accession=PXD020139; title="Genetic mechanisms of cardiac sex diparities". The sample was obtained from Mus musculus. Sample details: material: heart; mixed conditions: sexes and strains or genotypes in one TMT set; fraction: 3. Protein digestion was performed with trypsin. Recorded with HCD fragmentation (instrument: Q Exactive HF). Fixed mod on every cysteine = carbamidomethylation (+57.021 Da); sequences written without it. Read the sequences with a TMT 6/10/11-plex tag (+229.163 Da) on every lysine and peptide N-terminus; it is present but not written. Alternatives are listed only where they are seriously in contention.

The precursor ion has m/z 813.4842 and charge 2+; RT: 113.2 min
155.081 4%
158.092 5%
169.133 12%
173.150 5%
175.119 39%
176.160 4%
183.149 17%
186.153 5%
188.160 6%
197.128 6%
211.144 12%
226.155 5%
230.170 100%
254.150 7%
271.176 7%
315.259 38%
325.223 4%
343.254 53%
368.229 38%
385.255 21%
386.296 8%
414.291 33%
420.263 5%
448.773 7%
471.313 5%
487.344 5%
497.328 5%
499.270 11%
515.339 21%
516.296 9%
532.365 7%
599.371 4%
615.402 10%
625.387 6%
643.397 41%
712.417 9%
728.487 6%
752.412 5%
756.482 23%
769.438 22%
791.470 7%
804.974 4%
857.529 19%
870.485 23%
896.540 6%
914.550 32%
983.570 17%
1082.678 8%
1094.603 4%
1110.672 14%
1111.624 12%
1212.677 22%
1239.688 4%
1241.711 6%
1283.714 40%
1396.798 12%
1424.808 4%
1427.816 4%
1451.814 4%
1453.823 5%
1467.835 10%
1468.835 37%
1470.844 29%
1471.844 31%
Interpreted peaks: y1 at 175.119 | y3 at 385.255 | y4 at 516.296 | y6 at 712.417 | y7 at 769.438 | y8 at 870.485 | y9 at 983.570 | y10 at 1111.624 | y11 at 1212.677 | y12 at 1283.714 | b1 at 343.254 | b2 at 414.291 | b3 at 515.339 | b4 at 643.397 | b5 at 756.482 | b6 at 857.529 | b7 at 914.550 | b9 at 1110.672 | b10 at 1241.711 | y1-NH3 at 158.092 | y2-NH3 at 271.176 | y3-NH3 at 368.229 | y4-NH3 at 499.270 | y7-NH3 at 752.412 | y10-NH3 at 1094.603 | b3-H2O at 497.328 | b4-H2O at 625.387 | b7-H2O at 896.540 | a1 at 315.259 | a2 at 386.296 | a3 at 487.344 | a4 at 615.402 | a5 at 728.487 | a9 at 1082.678 | prec-NH3²⁺ at 804.974 | int. GP at 155.081 | int. PV-CO at 169.133 | int. PI-CO at 183.149 | int. PV at 197.128 | int. PI at 211.144 | int. GPV at 254.150 | cleaved tag at 230.170
Best hit: LATQLTGPVMPIR
Reliability: near certain, 99%
Other candidates: nothing close
Molecular formula: C70[13C]4H129N18[15N]O19S | Error: +0.1 ppm | Intensity explained: 79% | Protein match: Large ribosomal subunit protein eL13 (Rpl13, P47963) | Observed mass: 1624.954 Da | Residues whose order the peaks leave open: P8-V9, P11-I12